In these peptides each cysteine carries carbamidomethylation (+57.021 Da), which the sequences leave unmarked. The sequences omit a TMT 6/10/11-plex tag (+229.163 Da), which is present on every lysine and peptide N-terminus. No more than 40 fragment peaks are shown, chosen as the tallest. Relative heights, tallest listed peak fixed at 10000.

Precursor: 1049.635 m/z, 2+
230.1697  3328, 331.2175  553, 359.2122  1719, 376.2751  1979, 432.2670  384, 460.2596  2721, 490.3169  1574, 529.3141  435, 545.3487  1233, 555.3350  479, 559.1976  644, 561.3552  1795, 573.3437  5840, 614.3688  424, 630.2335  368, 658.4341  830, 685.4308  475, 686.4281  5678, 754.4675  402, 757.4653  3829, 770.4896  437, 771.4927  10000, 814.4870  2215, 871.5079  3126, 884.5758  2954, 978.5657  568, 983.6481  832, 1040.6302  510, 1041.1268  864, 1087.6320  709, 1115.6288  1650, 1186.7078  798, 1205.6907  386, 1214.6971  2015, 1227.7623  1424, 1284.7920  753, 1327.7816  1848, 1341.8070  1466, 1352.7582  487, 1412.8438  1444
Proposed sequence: ETLIAGGPFVLPLANK
Posterior probability: 99%
Modified residues: only the fixed ones
Theoretical neutral mass: 2097.2604 Da
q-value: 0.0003
Stretches of unproven order: P8-F9, P12-L13
Peaks accounted for: tag ion at 230.17, a1 at 331.22, b1 at 359.21, y1 at 376.28, a2 at 432.27, b2 at 460.26, y2 at 490.32, a3 at 545.35, b3-H2O at 555.34, y3 at 561.36, b3 at 573.34, a4 at 658.43, b4 at 686.43, y5-NH3 at 754.47, b5 at 757.47, y5 at 771.49, b6 at 814.49, b7 at 871.51, y6 at 884.58, y7 at 983.65, precursor-H2O^2+ at 1040.63, precursor-NH3^2+ at 1041.13, a9 at 1087.63, b9 at 1115.63, a10 at 1186.71, b10 at 1214.70, y9 at 1227.76, y10 at 1284.79, b11 at 1327.78, y11 at 1341.81, y12 at 1412.84

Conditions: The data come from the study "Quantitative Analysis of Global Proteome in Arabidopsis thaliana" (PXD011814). This sample is of Arabidopsis thaliana origin. Experimental condition: material: seedling. The digest was prepared with trypsin. MS instrument: Q Exactive | fragmentation: HCD.